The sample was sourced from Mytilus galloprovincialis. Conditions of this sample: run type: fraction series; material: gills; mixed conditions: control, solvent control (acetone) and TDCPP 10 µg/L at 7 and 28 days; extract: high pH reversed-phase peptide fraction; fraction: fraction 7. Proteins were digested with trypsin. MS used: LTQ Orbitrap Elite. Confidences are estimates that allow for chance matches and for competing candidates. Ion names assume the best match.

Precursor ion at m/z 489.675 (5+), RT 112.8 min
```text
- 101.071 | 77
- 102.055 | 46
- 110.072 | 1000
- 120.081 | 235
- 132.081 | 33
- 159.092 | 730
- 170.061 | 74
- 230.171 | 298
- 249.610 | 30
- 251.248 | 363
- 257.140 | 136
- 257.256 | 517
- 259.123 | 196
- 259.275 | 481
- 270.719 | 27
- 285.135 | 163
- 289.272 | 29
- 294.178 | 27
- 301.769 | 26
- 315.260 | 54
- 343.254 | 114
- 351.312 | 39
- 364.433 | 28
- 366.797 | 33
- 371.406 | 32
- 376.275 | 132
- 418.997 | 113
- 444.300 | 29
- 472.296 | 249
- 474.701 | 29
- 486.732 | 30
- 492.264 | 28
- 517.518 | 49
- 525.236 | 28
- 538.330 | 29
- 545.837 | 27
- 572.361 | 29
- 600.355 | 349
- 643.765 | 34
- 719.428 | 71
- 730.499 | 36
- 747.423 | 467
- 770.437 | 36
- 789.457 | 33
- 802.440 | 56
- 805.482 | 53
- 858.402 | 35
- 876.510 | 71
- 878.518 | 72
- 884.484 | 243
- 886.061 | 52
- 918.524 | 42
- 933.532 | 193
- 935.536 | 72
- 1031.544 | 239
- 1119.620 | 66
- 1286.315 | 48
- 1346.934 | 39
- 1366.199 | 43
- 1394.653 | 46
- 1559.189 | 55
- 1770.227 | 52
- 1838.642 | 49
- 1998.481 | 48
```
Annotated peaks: 376.275 y1 +K(+229.16); 545.837 y6(2+); 343.254 b1 +(+229.16)-L; 472.296 b2 +E; 600.355 b3 +Q; 747.423 b4 +F; 884.484 b5 +H; 1031.544 b6 +F; 315.260 a1; 444.300 a2; 572.361 a3; 719.428 a4; 257.140 internal-FH-28; 285.135 internal-FH; 101.071 imm(Q); 102.055 imm(E); 110.072 imm(H); 120.081 imm(F); 159.092 imm(W); 230.171 tag ion
Candidate sequences:
* (+229.16)-LEQFHFHWGANDK(+229.16)K(+229.16) 99%
Calculated monoisotopic mass: 2443.3369 Da; Bond coverage: 8 of 13; Protein match: Carbonic anhydrase (MGAL_10B056344, A0A8B6EJ38); Residues: 87-100; Observed mass: 2443.339 Da